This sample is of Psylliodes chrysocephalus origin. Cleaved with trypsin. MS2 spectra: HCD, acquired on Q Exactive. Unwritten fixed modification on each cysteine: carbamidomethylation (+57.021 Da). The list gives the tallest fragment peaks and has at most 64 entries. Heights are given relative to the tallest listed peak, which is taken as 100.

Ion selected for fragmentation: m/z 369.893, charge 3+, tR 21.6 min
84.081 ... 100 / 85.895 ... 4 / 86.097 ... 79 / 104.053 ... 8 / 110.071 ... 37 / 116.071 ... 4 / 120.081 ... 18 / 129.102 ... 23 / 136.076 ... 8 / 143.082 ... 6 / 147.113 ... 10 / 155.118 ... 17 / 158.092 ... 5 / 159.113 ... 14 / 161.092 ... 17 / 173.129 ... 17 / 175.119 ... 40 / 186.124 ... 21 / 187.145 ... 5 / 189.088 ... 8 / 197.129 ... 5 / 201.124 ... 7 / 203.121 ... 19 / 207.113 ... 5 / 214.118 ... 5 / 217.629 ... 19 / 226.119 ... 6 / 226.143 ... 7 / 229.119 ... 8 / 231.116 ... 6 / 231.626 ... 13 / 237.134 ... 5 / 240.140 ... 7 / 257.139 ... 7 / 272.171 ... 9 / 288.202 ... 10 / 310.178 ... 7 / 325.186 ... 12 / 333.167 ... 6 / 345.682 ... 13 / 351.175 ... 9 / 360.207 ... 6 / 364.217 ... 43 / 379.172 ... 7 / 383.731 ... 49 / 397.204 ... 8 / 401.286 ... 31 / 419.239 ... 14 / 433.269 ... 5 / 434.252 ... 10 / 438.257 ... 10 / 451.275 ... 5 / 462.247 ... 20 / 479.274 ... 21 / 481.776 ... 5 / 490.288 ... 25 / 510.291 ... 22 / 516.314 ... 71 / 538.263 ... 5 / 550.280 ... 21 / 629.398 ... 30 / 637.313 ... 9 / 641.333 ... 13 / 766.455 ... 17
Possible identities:
1) KNVHIDLLR | confident
PTMs: none; Monoisotopic mass: 1106.6560 Da; Backbone bonds with an ion: 8 of 8; Taxon: Psylliodes chrysocephalus; Precursor neutral mass: 1106.657 Da; Stretches of unproven order: none
Interpreted peaks: 84.081 [imm K-NH3], 86.097 [imm L/I], 110.071 [imm H], 158.092 [y1-NH3], 175.119 [y1], 186.124 [internal-NV-CO], 201.124 [internal-ID-CO], 214.118 [internal-NV], 226.119 [b2-NH3], 229.119 [internal-ID], 231.626 [b4-NH3²⁺], 237.134 [internal-VH], 240.140 [b4²⁺], 288.202 [y2], 325.186 [b3-NH3], 345.682 [b6-NH3²⁺], 351.175 [internal-NVH], 364.217 [p-NH3³⁺], 383.731 [y6²⁺], 401.286 [y3], 433.269 [y7²⁺], 451.275 [a4], 462.247 [b4-NH3], 479.274 [b4], 481.776 [y8-NH3²⁺], 490.288 [y8²⁺], 516.314 [y4], 629.398 [y5], 766.455 [y6]